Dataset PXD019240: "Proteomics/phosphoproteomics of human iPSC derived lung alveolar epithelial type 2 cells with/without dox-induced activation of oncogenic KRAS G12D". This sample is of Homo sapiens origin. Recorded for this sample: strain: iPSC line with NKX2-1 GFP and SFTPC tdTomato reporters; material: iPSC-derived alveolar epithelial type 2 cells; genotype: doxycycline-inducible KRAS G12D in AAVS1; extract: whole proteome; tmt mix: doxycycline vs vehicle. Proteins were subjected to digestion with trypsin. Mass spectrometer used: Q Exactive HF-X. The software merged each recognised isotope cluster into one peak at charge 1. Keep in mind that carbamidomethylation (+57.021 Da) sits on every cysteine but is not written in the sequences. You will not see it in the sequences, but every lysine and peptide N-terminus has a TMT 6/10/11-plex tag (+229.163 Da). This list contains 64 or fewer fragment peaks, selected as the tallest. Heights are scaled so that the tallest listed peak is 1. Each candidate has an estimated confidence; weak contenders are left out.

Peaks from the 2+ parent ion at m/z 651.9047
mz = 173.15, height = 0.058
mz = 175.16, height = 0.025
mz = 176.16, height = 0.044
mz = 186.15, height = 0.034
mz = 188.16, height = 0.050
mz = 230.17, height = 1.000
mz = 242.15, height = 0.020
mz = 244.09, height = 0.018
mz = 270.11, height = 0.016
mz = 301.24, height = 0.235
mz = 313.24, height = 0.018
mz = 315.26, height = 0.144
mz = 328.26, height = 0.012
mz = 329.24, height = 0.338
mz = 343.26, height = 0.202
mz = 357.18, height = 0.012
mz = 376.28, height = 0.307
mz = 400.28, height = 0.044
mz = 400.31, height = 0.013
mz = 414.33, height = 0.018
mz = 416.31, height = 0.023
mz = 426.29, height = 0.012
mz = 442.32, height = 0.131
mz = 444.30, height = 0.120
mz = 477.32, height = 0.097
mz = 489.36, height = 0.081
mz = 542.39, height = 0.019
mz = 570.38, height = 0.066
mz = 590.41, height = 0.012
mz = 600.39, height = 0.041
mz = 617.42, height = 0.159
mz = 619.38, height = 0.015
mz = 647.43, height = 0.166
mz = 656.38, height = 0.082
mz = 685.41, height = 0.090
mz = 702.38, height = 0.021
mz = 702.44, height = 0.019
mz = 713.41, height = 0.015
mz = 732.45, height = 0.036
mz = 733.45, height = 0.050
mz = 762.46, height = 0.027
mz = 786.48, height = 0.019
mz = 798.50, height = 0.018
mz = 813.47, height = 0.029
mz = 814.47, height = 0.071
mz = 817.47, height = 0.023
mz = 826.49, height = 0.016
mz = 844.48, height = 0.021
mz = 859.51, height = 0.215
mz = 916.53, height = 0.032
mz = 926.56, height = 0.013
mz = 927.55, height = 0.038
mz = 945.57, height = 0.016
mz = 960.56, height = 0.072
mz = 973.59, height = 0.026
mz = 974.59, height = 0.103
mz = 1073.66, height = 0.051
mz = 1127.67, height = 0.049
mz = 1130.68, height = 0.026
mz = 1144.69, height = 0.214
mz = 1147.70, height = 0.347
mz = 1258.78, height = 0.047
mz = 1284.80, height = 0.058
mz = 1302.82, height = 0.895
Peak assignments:
376.28 y(1) +K
477.32 y(2) +T
590.41 y(3) +I
647.43 y(4) +G
762.46 y(5) +D
859.51 y(6) +P
960.56 y(7) +T
343.26 b(1) +I
444.30 b(2) +T
656.38 b(4) +PD
713.41 b(5) +G
826.49 b(6) +I
426.29 b(2)-H2O
315.26 a(1)
416.31 a(2)
685.41 a(5)
798.50 a(6)
270.11 int. PDG
230.17 intact tag
Proposed peptide: ITPDGITK
Probability correct: 0.99
Elemental formula: C53[13C]8H105N11[15N]2O17; Theoretical neutral mass: 1301.7960 Da; Matched intensity: 42%; Cleavages seen: 7 of 7; Organism: Homo sapiens; Measured neutral mass: 1301.795 Da; Stretches of unproven order: none